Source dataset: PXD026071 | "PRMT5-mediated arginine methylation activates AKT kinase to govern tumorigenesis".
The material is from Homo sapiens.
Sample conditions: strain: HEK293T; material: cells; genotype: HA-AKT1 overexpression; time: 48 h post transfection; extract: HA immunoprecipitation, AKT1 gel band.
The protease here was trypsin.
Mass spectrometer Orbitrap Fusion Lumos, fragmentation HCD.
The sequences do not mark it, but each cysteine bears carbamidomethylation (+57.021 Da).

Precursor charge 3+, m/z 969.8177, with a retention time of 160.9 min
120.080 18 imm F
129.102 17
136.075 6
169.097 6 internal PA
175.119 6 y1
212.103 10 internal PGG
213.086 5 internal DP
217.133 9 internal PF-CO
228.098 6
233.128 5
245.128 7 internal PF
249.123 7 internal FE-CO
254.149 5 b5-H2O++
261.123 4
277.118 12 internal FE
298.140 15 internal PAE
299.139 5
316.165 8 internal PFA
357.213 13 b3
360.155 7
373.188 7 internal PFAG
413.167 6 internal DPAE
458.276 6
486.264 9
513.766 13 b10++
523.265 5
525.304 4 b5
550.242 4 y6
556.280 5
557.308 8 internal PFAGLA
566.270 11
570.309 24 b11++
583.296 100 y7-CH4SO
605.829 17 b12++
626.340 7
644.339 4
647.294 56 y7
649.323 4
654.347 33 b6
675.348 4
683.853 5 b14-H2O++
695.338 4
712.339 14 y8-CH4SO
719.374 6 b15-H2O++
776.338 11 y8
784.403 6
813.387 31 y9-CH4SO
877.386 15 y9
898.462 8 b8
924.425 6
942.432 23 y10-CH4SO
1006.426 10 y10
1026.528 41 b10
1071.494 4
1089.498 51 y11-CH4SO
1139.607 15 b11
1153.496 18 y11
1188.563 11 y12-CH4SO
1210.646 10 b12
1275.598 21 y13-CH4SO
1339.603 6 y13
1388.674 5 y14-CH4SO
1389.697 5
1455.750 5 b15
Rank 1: KLDPAEPFAGLASSALSVFETEPGGGGM[+15.9949]R
Probability correct: 98%
Molecular formula: C127H199N33O43S; Share of listed intensity explained: 84%; Bonds covered: 16 of 28; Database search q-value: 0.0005; Protein: GATOR2 complex protein WDR24 (WDR24, Q96S15); Residues: 382-410; Precursor neutral mass: 2906.431 Da